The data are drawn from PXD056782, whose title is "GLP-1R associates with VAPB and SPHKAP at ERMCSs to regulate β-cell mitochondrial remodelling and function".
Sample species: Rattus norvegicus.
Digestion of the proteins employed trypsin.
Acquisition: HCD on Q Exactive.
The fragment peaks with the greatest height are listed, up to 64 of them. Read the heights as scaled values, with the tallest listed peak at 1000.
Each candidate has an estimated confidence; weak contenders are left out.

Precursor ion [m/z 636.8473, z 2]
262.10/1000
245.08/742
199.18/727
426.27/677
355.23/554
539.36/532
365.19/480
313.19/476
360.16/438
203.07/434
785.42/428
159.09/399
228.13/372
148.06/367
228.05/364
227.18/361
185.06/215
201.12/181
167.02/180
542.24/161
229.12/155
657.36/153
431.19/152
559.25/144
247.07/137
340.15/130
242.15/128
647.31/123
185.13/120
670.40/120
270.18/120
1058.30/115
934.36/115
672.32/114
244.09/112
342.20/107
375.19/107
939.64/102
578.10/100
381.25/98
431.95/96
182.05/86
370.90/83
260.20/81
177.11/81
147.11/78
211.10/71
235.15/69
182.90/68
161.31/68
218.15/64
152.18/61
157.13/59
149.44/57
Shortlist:
1. LLQALMDILNE (confidence 0.99)
Modified residues: none; Chemical formula: C56H97N13O18S; Error: +0.4 ppm; Taxon: Rattus norvegicus; Measured neutral mass: 1271.680 Da; Cleavage: one end was not made by the enzyme
Annotated peaks:
m/z 148.06: y1
m/z 157.13: internal AL-28
m/z 185.13: internal AL
m/z 199.18: a2
m/z 201.12: internal DI-28
m/z 227.18: b2
m/z 228.13: internal LN
m/z 229.12: internal DI
m/z 242.15: internal LQ
m/z 244.09: y2-18
m/z 245.08: y2-17
m/z 247.07: internal MD
m/z 262.10: y2
m/z 313.19: internal LQA
m/z 342.20: internal DIL
m/z 355.23: b3
m/z 360.16: internal LMD
m/z 375.19: y3
m/z 426.27: b4
m/z 431.19: internal ALMD
m/z 539.36: b5
m/z 670.40: b6
m/z 785.42: b7